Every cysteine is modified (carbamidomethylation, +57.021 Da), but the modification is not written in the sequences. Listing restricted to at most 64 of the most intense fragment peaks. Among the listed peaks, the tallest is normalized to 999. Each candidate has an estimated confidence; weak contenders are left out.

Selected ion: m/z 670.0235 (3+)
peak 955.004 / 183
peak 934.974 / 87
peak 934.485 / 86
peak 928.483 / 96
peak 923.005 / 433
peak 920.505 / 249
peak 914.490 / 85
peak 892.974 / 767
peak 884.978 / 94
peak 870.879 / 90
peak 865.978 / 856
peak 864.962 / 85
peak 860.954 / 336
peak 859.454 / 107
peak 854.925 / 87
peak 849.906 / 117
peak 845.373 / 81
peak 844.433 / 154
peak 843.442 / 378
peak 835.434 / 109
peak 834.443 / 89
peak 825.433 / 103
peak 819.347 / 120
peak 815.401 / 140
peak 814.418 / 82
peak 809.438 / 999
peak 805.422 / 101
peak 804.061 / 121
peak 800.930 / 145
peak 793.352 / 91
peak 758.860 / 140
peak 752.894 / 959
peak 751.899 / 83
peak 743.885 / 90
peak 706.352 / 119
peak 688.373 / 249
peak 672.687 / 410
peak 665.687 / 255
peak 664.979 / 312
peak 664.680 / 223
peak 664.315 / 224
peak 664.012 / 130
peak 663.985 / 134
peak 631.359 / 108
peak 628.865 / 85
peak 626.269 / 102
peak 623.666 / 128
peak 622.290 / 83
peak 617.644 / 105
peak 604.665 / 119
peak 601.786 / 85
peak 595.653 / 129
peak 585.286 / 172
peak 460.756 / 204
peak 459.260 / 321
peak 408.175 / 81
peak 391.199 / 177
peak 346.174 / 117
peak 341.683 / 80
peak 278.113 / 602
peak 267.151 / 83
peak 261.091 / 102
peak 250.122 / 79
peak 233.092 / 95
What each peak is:
920.505	y8
460.756	y8^2
631.359	y11^2
688.373	y12^2
752.894	y13^2
809.438	y14^2
865.978	y15^2
923.005	y16^2
278.113	b2
391.199	b3
743.885	y13-H2O^2
800.930	y14-NH3^2
914.490	y16-NH3^2
261.091	b2-NH3
845.373	b7-NH3
815.401	b14-H2O^2
250.122	a2
664.012	parent-H2O^3
Best hit: YNLLENDLISNKTETLK
How sure: good, 90%
Modified residues: none | Order taken from the database: D7-I9, S10-K17

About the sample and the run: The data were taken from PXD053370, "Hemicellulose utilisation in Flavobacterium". The sample was prepared from Flavobacterium sp. F52. Sample conditions: strain: DSM2064 (UW101); material: whole cells; medium: minimal A medium with xyloglucan. Digested with trypsin. Instrument | Orbitrap Fusion.